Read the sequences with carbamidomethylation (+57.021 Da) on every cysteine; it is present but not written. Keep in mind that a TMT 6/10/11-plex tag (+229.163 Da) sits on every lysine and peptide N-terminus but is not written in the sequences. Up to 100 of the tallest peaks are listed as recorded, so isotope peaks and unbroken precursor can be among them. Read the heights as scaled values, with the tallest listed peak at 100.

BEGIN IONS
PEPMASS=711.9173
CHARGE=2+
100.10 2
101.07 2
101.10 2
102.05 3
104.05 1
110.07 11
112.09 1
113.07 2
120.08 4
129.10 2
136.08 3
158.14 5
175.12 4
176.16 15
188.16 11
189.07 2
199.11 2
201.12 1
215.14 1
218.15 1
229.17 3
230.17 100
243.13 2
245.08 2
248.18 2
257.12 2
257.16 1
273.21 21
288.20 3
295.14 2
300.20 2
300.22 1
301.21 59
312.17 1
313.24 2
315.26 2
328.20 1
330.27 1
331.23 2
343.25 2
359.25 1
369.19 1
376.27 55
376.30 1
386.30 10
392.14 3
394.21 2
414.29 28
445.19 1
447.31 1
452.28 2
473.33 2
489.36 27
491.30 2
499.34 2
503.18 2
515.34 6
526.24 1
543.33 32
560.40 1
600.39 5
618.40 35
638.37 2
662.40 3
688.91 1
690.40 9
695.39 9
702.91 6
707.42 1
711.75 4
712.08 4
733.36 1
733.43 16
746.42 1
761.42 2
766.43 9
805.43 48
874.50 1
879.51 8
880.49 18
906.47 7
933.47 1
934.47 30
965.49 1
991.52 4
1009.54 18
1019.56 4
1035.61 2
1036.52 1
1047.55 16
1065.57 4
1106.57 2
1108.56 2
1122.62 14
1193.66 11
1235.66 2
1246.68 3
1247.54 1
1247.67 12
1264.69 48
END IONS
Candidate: AIEFDEIK - firm
Modified residues: only the fixed ones
Molecular formula: C60[13C]8H109N11[15N]2O19
Bond coverage: 7 of 7
Source protein: Ras-GEF domain-containing protein (NEMVEDRAFT_v1g201713, A7RT22)
Position in protein: 1168-1175
Taxon: Nematostella vectensis
Precursor neutral mass: 1421.820 Da
Order not shown by the fragments: none
Annotated peaks: 102.05 [Imm-E], 120.08 [Imm-F], 215.14 [internal IE-CO], 230.17 [intact tag], 243.13 [internal IE], 245.08 [internal DE], 273.21 [a1], 301.21 [b1], 359.25 [y1-NH3], 376.27 [y1], 386.30 [a2], 392.14 [internal EFD], 414.29 [b2], 489.36 [y2], 515.34 [a3], 543.33 [b3], 600.39 [y3-H2O], 618.40 [y3], 662.40 [a4], 690.40 [b4], 702.91 [prec-H2O(2+)], 733.43 [y4], 805.43 [b5], 880.49 [y5], 906.47 [a6], 934.47 [b6], 991.52 [y6-H2O], 1009.54 [y6], 1019.56 [a7], 1047.55 [b7], 1122.62 [y7]

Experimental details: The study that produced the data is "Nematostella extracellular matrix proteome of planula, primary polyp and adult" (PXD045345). The sample comes from Nematostella vectensis. Recorded for this sample: material: decellularized mesoglea (extracellular matrix). The sample was digested using trypsin. Measurements were performed with Q Exactive as the instrument.